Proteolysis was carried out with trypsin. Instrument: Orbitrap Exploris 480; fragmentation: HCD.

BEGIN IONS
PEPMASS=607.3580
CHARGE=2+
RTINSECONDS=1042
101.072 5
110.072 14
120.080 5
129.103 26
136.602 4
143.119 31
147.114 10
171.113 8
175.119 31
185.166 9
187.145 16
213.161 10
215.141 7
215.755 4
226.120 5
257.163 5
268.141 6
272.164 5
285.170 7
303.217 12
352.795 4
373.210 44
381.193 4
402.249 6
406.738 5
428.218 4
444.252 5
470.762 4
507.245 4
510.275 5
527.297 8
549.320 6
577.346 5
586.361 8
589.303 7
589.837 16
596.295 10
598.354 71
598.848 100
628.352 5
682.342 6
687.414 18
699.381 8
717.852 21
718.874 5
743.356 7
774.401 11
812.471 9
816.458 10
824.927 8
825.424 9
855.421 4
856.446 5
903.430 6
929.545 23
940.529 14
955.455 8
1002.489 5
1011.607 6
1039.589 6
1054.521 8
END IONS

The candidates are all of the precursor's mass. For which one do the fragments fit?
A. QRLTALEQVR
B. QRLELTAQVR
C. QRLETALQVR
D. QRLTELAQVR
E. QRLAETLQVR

C; QRLETALQVR.

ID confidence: 0.99
Fragment assignments:
| m/z | ion |
|---|---|
| 598.848 | p-NH3²⁺ |
| 598.354 | p-H2O²⁺ |
| 175.119 | y1 |
| 929.545 | y8 |
| 687.414 | y6 |
| 940.529 | b8 |
| 816.458 | y7 |
| 812.471 | b7 |
| 527.297 | b4 |
| 699.381 | b6 |
| 586.361 | y5 |
| 285.170 | b2 |
| 1039.589 | b9 |
| 402.249 | y3 |
| 268.141 | b2-NH3 |
| 682.342 | b6-NH3 |
| 510.275 | b4-NH3 |
| 101.072 | a1 |
| 257.163 | y2-NH3 |
| 406.738 | b7²⁺ |
| 628.352 | b5 |
| 470.762 | b8²⁺ |